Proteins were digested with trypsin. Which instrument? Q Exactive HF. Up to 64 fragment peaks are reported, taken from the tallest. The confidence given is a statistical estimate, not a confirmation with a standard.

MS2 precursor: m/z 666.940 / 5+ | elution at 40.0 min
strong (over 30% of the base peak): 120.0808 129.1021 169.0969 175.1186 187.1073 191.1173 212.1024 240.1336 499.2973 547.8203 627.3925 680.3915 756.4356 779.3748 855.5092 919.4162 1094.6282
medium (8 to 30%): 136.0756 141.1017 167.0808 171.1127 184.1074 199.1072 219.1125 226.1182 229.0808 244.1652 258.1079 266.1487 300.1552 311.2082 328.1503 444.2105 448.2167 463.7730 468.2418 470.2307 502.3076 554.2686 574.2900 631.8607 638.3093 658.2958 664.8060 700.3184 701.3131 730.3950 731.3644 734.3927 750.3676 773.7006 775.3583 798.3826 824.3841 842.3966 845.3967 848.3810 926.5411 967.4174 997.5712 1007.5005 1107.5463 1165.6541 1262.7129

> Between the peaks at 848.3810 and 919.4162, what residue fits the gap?
A residue mass of 71.0371, that of alanine (A), matches the observed gap of 71.0352.

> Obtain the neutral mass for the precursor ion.
Result 3329.664 Da; calc: (m/z − 1.00728) × 5.

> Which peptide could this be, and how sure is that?
AFEQKEDAPNPQERTETPPAPAAVEKPVQR
How sure: 99%
Runners-up: none in contention

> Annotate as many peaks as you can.
120.0808: immonium F | 499.2973: y4 | 547.8203: y10++ | 191.1173: a2 | 756.4356: y6 | 240.1336: int(APA) | 1094.6282: y10 | 627.3925: y5 | 212.1024: int(PN) | 169.0969: int(AP) | 680.3915: y13++ | 919.4162: b8 | 175.1186: y1 | 855.5092: y7 | 219.1125: b2 | 926.5411: y8 | 141.1017: int(AP-CO) | 266.1487: int(PPA) | 734.3927: y20+++ | 848.3810: b7 | 997.5712: y9 | 463.7730: y8++ | 300.1552: int(AVE) | 199.1072: int(TP) | 444.2105: int(KEDA) | 171.1127: int(AV) | 328.1503: int(ETP) | 184.1074: int(PN-CO) | 258.1079: int(EQ) | 631.8607: y12++ | 1262.7129: y12 | 1165.6541: y11 | 226.1182: int(PQ) | 468.2418: int(PAAVE)

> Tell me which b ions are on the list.
b2, b7 and b8.

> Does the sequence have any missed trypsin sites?
Missed cleavages: 2; C-terminal to K5 and R14.

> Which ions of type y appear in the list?
y1, y4, y5, y6, y7, y8, y9, y10, y11, y12, y13 and y20.

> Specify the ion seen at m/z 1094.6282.
The annotation at m/z 1094.6282 is y10, which stands for the last 10 residues (PAAVEKPVQR), charge 1+.